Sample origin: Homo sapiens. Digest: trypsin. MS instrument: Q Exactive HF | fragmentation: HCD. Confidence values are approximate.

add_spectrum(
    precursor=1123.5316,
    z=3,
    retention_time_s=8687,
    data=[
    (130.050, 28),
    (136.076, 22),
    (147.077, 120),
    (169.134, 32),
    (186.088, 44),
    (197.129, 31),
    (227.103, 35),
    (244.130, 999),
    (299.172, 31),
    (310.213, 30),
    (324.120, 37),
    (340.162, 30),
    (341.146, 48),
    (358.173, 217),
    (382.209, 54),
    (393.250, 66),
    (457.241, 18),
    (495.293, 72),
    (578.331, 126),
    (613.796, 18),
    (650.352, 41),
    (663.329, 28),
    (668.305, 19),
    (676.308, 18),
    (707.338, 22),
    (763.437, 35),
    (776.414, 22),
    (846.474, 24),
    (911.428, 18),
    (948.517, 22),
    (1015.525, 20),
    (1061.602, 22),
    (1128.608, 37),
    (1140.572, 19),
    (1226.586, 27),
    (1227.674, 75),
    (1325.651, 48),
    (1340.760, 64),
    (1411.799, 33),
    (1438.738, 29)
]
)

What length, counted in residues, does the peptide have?
30 residues long.

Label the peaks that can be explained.
y1 +Q 147.077 | y2 +P 244.130 | y3 +N 358.173 | y4 +V 457.241 | y6 +SY 707.338 | y8 +GF 911.428 | b2 +GQ 186.088 | b4 +PV 382.209 | b5 +L 495.293 | b6 +T(+79.97) 676.308 | b11 1226.586 | b12 +V 1325.651 | b13 +I 1438.738 | y1-17 130.050 | y2-17 227.103 | y3-18 340.162 | y3-17 341.146 | b6-98 578.331 | b10-98 1015.525 | b11-98 1128.608 | b12-98 1227.674 | b13-98 1340.760 | b14-98 1411.799 | internal-PV-28 169.134 | internal-PV 197.129 | internal-IAN 299.172 | internal-PVL 310.213 | internal-PPDQLV 650.352 | Y immonium 136.076

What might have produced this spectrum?
GQPVLT(+79.97)PPDQLVIANIDQSDFEGFSYVNPQ, very high

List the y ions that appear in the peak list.
y1, y2, y3, y4, y6 and y8.